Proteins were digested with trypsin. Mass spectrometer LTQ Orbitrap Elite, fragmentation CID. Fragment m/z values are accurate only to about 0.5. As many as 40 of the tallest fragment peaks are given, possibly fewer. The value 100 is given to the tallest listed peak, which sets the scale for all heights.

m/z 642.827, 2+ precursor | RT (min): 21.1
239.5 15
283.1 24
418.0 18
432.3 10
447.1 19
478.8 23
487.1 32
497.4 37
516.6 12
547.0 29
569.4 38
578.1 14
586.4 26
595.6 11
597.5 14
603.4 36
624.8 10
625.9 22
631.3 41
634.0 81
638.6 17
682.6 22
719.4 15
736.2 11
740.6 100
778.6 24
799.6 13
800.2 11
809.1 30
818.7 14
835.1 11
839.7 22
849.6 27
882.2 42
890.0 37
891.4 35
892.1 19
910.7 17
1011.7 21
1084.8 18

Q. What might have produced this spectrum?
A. IC[Carbamidomethyl]TAVHSNLNR 0.99

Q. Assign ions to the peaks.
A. 740.6: y6 | 634.0: p-H2O++ | 603.4: y5 | 586.4: y10++ or y5-NH3 | 839.7: y7 | 682.6: b6 | 1011.7: y9 | 910.7: y8 | 516.6: y4

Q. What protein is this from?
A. Pyrroline-5-carboxylate reductase (PROC1, P54904), residues 40 to 50 (shared; other genes: 14).